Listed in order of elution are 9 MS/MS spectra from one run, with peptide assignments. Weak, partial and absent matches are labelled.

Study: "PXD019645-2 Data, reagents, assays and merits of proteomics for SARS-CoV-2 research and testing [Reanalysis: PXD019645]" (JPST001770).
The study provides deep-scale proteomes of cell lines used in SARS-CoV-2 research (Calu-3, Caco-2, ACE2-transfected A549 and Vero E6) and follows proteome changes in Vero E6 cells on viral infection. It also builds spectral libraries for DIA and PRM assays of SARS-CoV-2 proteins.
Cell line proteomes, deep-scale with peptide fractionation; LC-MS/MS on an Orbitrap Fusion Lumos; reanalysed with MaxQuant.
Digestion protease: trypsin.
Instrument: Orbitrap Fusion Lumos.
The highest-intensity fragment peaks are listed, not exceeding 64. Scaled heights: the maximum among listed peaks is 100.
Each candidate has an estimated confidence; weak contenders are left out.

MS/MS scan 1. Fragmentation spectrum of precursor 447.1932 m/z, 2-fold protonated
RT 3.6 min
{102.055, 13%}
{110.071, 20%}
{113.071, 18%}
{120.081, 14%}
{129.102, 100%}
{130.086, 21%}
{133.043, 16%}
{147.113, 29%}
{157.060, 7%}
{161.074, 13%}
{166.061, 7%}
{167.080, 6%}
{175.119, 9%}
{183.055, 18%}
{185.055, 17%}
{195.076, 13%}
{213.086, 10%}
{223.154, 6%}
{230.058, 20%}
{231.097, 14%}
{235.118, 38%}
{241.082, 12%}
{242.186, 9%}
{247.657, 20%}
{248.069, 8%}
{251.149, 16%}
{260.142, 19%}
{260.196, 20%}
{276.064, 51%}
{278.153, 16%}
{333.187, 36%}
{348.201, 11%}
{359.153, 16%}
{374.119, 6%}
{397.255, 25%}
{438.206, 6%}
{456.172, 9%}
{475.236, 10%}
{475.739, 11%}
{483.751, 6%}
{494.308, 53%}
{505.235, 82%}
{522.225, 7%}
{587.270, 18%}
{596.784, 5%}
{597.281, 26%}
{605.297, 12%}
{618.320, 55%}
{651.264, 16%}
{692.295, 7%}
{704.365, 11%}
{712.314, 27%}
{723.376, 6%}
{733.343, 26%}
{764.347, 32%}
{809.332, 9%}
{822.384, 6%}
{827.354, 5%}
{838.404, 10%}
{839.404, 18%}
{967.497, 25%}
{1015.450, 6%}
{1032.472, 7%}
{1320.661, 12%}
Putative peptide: C[Carbamidomethyl]DIGDASR
P(correct): 98%
Alternatives: none close
Interpreted peaks:
133.043 → a1
175.119 → y1
248.069 → a2
276.064 → b2
333.187 → y3
505.235 → y5
618.320 → y6
733.343 → y7

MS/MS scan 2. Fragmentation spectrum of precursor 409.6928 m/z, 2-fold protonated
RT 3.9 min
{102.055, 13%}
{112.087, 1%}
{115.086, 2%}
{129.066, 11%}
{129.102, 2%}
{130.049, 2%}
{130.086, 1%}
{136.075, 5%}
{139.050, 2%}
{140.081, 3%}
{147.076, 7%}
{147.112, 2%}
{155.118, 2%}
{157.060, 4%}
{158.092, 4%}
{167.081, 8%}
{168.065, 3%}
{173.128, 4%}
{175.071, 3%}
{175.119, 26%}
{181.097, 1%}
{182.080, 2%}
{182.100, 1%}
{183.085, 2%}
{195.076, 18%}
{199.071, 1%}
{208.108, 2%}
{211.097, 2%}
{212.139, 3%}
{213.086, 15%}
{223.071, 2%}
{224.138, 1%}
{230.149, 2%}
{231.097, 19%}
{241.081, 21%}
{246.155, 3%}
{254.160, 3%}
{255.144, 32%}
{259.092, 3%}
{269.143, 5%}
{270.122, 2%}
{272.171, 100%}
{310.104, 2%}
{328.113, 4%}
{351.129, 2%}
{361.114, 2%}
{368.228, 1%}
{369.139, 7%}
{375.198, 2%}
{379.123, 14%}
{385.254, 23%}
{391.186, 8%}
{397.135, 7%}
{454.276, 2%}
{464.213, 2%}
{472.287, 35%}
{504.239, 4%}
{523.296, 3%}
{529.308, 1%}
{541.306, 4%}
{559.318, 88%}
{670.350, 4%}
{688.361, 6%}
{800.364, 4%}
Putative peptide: unidentified

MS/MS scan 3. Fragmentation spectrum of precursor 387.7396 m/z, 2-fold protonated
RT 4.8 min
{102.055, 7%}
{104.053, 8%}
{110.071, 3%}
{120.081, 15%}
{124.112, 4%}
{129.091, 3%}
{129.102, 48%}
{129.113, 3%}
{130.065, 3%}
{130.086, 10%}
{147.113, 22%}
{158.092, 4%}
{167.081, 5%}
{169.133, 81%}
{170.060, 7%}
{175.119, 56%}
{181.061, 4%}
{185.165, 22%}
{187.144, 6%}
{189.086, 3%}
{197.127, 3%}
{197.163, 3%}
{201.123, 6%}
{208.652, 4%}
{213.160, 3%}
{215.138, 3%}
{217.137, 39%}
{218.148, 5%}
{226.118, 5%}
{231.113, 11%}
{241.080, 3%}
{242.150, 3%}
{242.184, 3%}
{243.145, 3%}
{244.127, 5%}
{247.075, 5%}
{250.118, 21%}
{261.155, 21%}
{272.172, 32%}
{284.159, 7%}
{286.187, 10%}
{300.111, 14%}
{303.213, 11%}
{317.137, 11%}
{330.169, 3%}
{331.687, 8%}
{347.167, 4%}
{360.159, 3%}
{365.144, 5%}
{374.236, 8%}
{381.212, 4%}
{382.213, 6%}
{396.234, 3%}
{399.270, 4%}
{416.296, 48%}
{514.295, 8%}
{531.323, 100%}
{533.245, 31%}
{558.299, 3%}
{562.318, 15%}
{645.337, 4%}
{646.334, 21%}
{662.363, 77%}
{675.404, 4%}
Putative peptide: VLSTINK
P(correct): 65%
Alternatives: VLSTLNK (5%); anything else (30%)
Interpreted peaks (first sequence):
129.102 → y1-H2O
130.086 → y1-NH3
147.113 → y1
185.165 → a2
213.160 → b2
243.145 → y2-H2O
244.127 → y2-NH3
261.155 → y2
374.236 → y3
562.318 → y5
675.404 → y6

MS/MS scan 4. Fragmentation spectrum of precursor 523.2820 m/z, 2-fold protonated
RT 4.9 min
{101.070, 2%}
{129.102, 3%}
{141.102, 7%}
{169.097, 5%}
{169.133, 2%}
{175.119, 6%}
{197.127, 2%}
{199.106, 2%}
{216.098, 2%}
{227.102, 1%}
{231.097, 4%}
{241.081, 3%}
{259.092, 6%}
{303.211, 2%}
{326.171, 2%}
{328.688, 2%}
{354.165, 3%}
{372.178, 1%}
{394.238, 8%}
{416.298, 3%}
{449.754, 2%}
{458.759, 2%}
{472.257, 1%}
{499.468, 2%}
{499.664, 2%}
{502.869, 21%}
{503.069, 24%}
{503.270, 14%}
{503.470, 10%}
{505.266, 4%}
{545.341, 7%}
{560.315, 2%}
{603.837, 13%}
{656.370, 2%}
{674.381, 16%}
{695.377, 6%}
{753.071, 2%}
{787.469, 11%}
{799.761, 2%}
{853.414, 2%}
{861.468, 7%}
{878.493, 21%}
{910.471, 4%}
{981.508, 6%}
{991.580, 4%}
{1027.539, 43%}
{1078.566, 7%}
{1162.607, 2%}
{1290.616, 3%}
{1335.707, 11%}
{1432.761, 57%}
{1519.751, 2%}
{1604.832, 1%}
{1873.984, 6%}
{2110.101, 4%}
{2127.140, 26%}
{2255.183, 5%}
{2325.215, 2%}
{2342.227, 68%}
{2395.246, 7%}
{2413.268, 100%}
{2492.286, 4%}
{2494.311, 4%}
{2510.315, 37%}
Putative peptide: EELEELKR
P(correct): 50%
Alternatives: EEIEELKR (40%)
Interpreted peaks (first sequence):
175.119 → y1
231.097 → a2
241.081 → b2-H2O
259.092 → b2
303.211 → y2
328.688 → y5-H2O^2+
354.165 → b3-H2O
372.178 → b3
394.238 → y6^2+
416.298 → y3
449.754 → y7-H2O^2+
458.759 → y7^2+
545.341 → y4
656.370 → y5-H2O
674.381 → y5
787.469 → y6

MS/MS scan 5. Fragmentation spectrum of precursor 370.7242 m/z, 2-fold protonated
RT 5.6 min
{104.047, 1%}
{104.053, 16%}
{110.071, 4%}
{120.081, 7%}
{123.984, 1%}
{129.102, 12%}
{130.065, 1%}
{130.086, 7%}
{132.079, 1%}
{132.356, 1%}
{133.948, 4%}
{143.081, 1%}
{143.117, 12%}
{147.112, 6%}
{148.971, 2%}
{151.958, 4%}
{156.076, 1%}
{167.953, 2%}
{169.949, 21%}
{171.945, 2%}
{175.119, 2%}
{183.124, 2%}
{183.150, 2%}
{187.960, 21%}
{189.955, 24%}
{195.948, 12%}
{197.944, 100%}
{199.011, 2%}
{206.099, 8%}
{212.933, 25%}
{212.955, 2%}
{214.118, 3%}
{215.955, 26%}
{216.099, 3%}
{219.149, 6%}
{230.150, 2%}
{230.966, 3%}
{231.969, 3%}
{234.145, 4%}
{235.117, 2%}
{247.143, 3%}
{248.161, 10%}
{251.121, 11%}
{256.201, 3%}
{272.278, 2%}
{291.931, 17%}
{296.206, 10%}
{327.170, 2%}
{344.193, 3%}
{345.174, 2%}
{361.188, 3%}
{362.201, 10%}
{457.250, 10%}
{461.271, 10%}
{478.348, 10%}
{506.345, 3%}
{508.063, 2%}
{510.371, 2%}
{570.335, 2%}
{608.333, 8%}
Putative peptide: none found

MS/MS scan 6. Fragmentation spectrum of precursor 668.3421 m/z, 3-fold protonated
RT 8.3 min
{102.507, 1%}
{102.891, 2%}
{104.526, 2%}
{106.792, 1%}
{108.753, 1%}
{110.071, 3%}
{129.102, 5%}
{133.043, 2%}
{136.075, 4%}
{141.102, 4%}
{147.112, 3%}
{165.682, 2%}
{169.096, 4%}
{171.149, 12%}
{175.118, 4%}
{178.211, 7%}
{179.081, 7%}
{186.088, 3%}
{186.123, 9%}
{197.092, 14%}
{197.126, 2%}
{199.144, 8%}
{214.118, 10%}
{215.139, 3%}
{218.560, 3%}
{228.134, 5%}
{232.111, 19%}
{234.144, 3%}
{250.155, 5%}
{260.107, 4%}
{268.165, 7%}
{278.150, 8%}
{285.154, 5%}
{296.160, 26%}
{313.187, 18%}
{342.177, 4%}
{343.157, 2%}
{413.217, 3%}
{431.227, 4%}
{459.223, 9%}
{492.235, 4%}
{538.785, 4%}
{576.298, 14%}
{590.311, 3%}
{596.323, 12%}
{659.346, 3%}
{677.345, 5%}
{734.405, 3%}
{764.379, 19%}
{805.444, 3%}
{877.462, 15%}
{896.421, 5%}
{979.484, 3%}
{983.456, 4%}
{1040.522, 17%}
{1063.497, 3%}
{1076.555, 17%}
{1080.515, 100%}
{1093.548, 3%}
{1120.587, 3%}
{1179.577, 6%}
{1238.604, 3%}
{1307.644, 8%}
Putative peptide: no confident match

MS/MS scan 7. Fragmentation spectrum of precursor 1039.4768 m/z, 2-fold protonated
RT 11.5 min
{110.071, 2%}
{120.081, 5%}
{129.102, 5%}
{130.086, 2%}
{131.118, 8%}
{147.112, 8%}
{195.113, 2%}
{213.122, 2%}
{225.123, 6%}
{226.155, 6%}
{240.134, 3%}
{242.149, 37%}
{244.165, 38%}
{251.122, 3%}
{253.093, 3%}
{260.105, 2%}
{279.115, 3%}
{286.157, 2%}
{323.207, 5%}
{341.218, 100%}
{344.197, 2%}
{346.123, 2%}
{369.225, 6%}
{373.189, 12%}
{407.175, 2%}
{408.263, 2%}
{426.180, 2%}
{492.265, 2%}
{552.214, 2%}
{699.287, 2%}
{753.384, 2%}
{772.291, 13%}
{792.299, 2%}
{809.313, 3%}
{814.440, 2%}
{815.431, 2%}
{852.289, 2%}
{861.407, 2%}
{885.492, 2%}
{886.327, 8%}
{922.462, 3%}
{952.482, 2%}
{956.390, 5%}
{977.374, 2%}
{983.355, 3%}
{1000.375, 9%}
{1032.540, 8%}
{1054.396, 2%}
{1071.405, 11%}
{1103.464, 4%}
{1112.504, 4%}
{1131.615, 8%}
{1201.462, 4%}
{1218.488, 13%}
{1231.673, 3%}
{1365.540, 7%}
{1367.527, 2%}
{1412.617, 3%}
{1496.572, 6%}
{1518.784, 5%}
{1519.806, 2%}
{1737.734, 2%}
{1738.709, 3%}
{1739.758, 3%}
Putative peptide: LQMFFANNHDQEFDPPK
P(correct): 90%
Alternatives: none close
Interpreted peaks:
110.071 → Imm-H
120.081 → Imm-F
129.102 → y1-H2O
130.086 → y1-NH3
147.112 → y1
195.113 → internal-PP
225.123 → b2-NH3
226.155 → y2-H2O
242.149 → b2
244.165 → y2
251.122 → internal-MF-CO
253.093 → internal-HD
260.105 → internal-QM
279.115 → internal-MF
323.207 → y3-H2O
341.218 → y3
373.189 → b3
407.175 → internal-QMF
426.180 → internal-MFF
1112.504 → y9
1737.734 → b14

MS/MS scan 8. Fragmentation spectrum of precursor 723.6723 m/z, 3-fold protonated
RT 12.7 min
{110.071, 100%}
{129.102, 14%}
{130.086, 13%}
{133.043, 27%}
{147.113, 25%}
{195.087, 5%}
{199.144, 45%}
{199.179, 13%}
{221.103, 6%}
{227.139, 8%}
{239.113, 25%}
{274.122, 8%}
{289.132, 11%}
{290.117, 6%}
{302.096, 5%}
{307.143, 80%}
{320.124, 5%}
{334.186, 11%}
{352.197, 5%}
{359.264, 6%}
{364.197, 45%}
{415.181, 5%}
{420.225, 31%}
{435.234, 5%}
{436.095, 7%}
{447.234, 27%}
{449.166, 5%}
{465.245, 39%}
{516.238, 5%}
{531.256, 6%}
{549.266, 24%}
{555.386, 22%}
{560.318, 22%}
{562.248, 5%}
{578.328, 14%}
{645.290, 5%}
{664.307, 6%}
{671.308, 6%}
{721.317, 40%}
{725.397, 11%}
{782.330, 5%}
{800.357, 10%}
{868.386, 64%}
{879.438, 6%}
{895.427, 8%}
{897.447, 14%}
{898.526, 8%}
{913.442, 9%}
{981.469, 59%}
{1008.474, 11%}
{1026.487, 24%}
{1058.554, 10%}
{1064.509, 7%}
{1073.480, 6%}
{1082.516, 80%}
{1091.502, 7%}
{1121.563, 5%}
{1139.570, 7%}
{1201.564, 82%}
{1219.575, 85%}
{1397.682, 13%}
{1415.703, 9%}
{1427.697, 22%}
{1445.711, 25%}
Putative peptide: unknown

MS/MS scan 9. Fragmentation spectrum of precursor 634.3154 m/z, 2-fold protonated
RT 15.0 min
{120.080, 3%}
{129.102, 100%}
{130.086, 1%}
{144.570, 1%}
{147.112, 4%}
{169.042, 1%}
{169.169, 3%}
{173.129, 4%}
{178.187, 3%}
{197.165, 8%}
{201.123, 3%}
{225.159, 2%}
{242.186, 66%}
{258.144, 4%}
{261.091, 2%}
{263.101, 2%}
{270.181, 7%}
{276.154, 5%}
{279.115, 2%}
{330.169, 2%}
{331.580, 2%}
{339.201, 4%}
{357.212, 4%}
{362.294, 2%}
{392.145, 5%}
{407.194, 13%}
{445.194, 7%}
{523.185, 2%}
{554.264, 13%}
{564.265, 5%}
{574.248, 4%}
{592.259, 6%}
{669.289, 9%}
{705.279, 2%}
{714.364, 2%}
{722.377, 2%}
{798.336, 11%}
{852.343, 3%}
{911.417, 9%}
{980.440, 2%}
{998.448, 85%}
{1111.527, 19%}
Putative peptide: no confident match